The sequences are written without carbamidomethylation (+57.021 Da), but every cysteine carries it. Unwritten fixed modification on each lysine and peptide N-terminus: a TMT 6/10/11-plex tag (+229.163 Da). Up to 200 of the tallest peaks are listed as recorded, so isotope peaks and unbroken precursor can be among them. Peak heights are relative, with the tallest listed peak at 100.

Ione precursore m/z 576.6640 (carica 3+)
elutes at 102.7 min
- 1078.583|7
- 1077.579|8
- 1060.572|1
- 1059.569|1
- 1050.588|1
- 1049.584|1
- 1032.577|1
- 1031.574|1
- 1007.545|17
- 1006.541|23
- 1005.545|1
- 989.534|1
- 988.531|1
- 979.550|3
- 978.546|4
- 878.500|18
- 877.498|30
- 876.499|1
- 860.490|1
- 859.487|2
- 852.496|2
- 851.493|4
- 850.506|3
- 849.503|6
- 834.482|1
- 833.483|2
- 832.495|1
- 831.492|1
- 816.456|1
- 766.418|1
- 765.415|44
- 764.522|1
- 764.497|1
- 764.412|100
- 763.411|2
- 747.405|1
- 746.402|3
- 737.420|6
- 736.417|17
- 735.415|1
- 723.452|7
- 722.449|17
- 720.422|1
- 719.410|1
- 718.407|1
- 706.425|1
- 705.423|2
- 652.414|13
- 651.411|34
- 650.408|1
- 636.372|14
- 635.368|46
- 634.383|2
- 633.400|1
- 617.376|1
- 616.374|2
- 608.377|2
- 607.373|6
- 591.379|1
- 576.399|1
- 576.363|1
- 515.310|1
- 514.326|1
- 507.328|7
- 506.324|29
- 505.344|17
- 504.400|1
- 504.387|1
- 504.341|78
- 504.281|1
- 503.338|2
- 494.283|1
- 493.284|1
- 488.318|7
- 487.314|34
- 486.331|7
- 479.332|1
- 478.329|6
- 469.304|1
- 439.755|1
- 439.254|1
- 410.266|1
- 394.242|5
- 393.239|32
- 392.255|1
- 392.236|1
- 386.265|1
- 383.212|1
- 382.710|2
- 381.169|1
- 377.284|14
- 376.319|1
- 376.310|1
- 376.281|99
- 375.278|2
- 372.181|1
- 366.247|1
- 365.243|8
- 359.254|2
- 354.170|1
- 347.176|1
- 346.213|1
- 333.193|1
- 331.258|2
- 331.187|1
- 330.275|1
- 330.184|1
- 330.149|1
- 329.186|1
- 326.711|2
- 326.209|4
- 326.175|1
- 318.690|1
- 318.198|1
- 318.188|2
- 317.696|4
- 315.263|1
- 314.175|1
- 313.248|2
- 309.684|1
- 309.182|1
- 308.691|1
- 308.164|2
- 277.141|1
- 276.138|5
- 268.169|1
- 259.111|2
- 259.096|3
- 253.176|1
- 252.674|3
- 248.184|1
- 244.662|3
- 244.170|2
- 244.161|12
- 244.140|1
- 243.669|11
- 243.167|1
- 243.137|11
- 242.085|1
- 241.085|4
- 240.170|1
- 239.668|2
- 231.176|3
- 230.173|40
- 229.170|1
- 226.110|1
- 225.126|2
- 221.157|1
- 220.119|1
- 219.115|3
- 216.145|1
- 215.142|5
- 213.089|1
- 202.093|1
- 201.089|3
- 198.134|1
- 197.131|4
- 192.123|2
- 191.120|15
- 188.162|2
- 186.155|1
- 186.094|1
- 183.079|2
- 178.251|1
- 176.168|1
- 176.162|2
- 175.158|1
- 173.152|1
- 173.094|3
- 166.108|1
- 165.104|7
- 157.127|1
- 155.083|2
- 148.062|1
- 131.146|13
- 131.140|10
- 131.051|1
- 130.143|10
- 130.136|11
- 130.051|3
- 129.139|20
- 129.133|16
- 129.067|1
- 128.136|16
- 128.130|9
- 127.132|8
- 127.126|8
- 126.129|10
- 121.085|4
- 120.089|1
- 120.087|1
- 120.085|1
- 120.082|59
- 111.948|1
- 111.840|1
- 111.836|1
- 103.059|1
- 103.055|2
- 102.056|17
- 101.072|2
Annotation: 101.072 (imm(Q)); 102.056 (imm(E)); 103.059 (imm(E) M+1); 120.082 (imm(F)); 126.129 (tag reporter); 127.126 (tag reporter); 127.132 (tag reporter); 128.130 (tag reporter); 128.136 (tag reporter); 129.133 (tag reporter); 129.139 (tag reporter); 130.136 (tag reporter); 130.143 (tag reporter); 131.140 (tag reporter); 131.146 (tag reporter); 173.094 (internal EA-CO); 183.079 (internal EA-H2O); 191.120 (internal AF-CO); 192.123 (internal AF-CO M+1); 201.089 (internal EA); 202.093 (internal EA M+1); 215.142 (internal IE-CO); 216.145 (internal IE-CO M+1); 219.115 (internal AF); 220.119 (internal AF M+1); 225.126 (internal IE-H2O); 230.173 (cleaved tag); 231.176 (cleaved tag M+1); 241.085 (internal EE-H2O); 243.137 (internal IE); 244.140 (internal IE M+1); 244.161 (y2-NH3 2+); 244.662 (y2-NH3 2+ M+1); 252.674 (y2 2+); 253.176 (y2 2+ M+1); 259.096 (internal EE); 276.138 (internal FQ); 277.141 (internal FQ M+1); 314.175 (internal LEA); 317.696 (y3-NH3 2+); 318.198 (y3-NH3 2+ M+1); 326.209 (y3 2+); 326.711 (y3 2+ M+1); 347.176 (internal AFQ); 354.170 (internal IEE-H2O); 359.254 (y1-NH3); 365.243 (a1); 366.247 (a1 M+1); 372.181 (internal IEE); 376.281 (y1); 377.284 (y1 M+1); 393.239 (b1); 394.242 (b1 M+1); 478.329 (a2); 479.332 (a2 M+1); 486.331 (y2-H2O); 487.314 (y2-NH3); 488.318 (y2-NH3 M+1); 504.341 (y2); 505.344 (y2 M+1); 506.324 (b2); 507.328 (b2 M+1); 607.373 (a3); 608.377 (a3 M+1); 633.400 (y3-H2O); 634.383 (y3-NH3); 635.368 (b3); 636.372 (b3 M+1); 651.411 (y3); 652.414 (y3 M+1); 705.423 (y4-NH3); 706.425 (y4-NH3 M+1); 722.449 (y4); 723.452 (y4 M+1); 736.417 (a4); 737.420 (a4 M+1); 746.402 (b4-H2O); 747.405 (b4-H2O M+1); 764.412 (b4); 765.415 (b4 M+1); 766.418 (b4 M+2); 833.483 (y5-H2O); 834.482 (y5-H2O M+1); 849.503 (a5); 850.506 (a5 M+1); 851.493 (y5); 852.496 (y5 M+1); 859.487 (b5-H2O); 860.490 (b5-H2O M+1); 877.498 (b5); 878.500 (b5 M+1); 978.546 (a6); 979.550 (a6 M+1); 988.531 (b6-H2O); 989.534 (b6-H2O M+1); 1006.541 (b6); 1007.545 (b6 M+1); 1049.584 (a7); 1050.588 (a7 M+1); 1059.569 (b7-H2O); 1060.572 (b7-H2O M+1); 1077.579 (b7); 1078.583 (b7 M+1)
Hits: {"YIEELEAFQK": "high, 99%"}
Modified residues: only the fixed ones
Elemental formula: C75[13C]8H128N14[15N]2O23
Mass error: +8.9 ppm
Share of listed intensity explained: 92%
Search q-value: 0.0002
Observed mass: 1726.970 Da
Order taken from the database: none

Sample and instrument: Sampled organism(s): Desulfitobacterium hafniense DCB-2. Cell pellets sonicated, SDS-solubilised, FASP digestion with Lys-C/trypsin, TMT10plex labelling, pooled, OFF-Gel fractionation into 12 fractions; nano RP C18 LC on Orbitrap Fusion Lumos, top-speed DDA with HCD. Recorded for this sample: strain: DCB-2; material: cells; extract: OFF-Gel peptide fraction; fraction: 01. Protease: trypsin. The instrument in this experiment was Orbitrap Fusion Lumos; ions were fragmented by HCD.